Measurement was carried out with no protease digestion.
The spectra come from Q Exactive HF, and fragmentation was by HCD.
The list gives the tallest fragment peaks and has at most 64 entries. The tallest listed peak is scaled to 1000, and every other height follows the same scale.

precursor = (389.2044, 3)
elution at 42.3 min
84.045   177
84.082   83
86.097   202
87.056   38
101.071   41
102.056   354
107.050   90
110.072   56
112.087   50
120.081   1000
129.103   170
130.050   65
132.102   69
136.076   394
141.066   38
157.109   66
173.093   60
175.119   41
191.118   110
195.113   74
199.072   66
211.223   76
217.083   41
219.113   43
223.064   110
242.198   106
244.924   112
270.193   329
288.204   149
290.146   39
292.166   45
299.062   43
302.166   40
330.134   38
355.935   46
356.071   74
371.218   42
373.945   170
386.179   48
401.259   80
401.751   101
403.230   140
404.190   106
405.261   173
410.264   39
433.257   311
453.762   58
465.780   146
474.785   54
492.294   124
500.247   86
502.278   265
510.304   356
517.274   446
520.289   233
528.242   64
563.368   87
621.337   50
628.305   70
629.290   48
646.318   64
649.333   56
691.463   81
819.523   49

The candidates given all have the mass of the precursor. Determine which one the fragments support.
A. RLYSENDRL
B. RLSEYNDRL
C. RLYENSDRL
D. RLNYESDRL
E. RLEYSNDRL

RLYSENDRL, listed as A.

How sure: 99%
Identified fragments: imm(E-H2O) at 84.045, imm(L/I) at 86.097, imm(N) at 87.056, imm(E) at 102.056, imm(R-NH3) at 112.087, y1 at 132.102, imm(Y) at 136.076, a2 at 242.198, b2 at 270.193, y2 at 288.204, internal NDR at 386.179, y3 at 403.230, a3 at 405.261, b3 at 433.257, a4 at 492.294, y4-NH3 at 500.247, b4-H2O at 502.278, y4 at 517.274, b4 at 520.289, a5 at 621.337, y5-H2O at 628.305, y5-NH3 at 629.290, y5 at 646.318, b5 at 649.333